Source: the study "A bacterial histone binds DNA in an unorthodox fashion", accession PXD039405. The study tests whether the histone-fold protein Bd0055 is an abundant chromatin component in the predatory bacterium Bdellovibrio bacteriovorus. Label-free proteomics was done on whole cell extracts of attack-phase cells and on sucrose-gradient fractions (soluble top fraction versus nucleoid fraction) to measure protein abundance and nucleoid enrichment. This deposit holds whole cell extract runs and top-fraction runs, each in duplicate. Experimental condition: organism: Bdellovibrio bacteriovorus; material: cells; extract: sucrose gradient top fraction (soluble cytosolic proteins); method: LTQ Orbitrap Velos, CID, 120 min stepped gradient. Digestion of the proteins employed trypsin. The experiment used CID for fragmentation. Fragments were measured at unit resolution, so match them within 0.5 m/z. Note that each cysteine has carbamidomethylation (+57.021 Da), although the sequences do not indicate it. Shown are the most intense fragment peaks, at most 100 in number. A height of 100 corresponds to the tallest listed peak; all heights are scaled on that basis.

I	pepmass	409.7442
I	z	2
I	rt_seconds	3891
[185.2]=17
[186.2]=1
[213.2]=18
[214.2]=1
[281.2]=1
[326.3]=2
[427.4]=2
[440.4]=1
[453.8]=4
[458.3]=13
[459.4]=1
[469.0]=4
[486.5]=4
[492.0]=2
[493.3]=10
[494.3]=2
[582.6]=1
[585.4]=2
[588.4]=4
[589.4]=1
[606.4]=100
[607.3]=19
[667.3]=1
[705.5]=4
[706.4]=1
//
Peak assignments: 493.3 y5 | 606.4 y6 +L | 705.5 y7 +V | 213.2 b2 +IV | 326.3 b3 +L | 427.4 b4 +T | 588.4 y6-H2O | 185.2 a2 | 494.3 y5 isotope | 607.3 y6 isotope | 706.4 y7 isotope
Possible peptides:
1) IVLTGMGK [firm, 99%]
Mass error: +0.8 ppm | Backbone bonds with an ion: 4 of 7 | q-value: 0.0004 | Source protein: D-arabinose 5-phosphate isomerase (B9G79_14465, A0A1Z3NB16) | Residues: 44-51 | Protein's organism: Bdellovibrio bacteriovorus | Measured neutral mass: 817.474 Da | Residues whose order the peaks leave open: G5-K8